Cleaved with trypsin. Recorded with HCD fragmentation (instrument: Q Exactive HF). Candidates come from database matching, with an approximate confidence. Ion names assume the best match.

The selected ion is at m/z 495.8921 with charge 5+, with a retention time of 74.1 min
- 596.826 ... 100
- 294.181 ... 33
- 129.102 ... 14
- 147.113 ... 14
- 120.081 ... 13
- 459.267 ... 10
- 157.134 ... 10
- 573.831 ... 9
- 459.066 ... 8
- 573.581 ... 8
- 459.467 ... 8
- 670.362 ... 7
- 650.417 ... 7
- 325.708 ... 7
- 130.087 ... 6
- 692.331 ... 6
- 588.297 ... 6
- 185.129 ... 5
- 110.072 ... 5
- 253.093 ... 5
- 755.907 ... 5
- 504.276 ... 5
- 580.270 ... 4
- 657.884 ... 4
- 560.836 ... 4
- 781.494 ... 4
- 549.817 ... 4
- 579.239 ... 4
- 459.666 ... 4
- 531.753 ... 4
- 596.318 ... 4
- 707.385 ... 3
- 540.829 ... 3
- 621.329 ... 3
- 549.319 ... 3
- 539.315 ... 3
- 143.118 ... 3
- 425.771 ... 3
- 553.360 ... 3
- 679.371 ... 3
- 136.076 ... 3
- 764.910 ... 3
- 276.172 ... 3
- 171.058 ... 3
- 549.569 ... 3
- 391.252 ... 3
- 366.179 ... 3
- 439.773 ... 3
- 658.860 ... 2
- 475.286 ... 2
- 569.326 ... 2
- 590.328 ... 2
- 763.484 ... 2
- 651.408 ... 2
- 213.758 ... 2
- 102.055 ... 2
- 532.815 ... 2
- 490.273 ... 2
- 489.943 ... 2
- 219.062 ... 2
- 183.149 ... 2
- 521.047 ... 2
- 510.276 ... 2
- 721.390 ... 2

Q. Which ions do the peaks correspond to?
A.
* 110.072 = immonium H
* 129.102 = y1-H2O
* 130.087 = y1-NH3
* 147.113 = y1
* 157.134 = a2
* 185.129 = b2
* 325.708 = y5^2
* 425.771 = y7^2
* 459.066 = y20^5
* 459.267 = y20^5 M+1
* 459.467 = y20^5 M+2
* 459.666 = y20^5 M+3
* 504.276 = y13^3
* 532.815 = y9^2
* 553.360 = y4
* 590.328 = y10^2
* 650.417 = y5
* 658.860 = y11^2
* 707.385 = y12^2
* 755.907 = y13^2
* 763.484 = y6

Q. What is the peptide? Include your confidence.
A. LAPLTRVLTPPHDVDSLPHLRK (confidence 99%)